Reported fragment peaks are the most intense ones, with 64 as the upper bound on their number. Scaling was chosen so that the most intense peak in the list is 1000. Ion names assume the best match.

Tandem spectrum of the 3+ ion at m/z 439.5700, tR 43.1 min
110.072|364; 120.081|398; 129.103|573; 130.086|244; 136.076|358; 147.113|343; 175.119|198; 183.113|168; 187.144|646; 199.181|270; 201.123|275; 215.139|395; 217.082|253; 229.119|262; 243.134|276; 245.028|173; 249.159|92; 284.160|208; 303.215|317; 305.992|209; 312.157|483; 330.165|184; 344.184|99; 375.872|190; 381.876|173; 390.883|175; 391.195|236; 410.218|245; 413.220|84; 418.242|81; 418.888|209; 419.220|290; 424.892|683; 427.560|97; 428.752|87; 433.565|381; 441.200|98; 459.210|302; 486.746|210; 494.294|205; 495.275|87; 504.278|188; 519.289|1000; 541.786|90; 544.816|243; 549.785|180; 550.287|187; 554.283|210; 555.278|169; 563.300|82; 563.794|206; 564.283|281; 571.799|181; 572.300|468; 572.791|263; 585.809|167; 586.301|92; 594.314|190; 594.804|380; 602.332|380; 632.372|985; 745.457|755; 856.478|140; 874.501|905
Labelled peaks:
| m/z | ion |
|---|---|
| 229.119 | b2 +ID |
| 330.165 | b3 +T |
| 572.300 | b5 +IE |
| 312.157 | b3-H2O |
| 554.283 | b5-H2O |
| 201.123 | a2 |
| 433.565 | precursor-H2O 3+ |
Assignment: IDTIEIITDRQ
Est. probability: 30%
Competing matches: other, 70%

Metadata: The sample was obtained from Homo sapiens. Peptides were fragmented with HCD.